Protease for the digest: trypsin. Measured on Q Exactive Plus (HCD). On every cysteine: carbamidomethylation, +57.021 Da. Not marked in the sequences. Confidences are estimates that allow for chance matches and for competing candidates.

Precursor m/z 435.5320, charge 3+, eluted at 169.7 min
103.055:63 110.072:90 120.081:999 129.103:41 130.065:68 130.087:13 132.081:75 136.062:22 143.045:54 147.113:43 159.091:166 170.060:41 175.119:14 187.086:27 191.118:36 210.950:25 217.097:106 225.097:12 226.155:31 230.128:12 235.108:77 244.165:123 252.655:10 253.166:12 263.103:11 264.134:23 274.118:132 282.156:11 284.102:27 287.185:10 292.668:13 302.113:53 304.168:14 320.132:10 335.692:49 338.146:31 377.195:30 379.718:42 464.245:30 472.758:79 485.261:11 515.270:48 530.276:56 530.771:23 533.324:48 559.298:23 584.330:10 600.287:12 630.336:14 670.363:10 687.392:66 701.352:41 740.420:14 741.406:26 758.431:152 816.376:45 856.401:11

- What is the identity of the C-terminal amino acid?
  Lysine [K].

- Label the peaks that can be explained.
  {"147.113": "y1 +K", "244.165": "y2 +P", "856.401": "y7", "263.103": "b2 +FD", "129.103": "y1-18", "130.087": "y1-17", "226.155": "y2-18", "687.392": "y6-98", "758.431": "y7-98", "379.718": "y7-98^2+", "472.758": "y8-98^2+", "530.276": "y9-98^2+", "235.108": "a2", "274.118": "int(DW-28)", "302.113": "int(DW)", "485.261": "int(WAAR)", "120.081": "imm F", "159.091": "imm W"}

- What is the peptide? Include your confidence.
  FDWAARFS[Phospho]PK [secure, 99%]

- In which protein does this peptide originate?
  E3 ubiquitin-protein ligase TRIP12 (TRIP12, Q14669), residues 260 to 269.

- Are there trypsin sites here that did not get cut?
  1, C-terminal to R6.

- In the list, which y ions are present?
  y1, y2 and y7.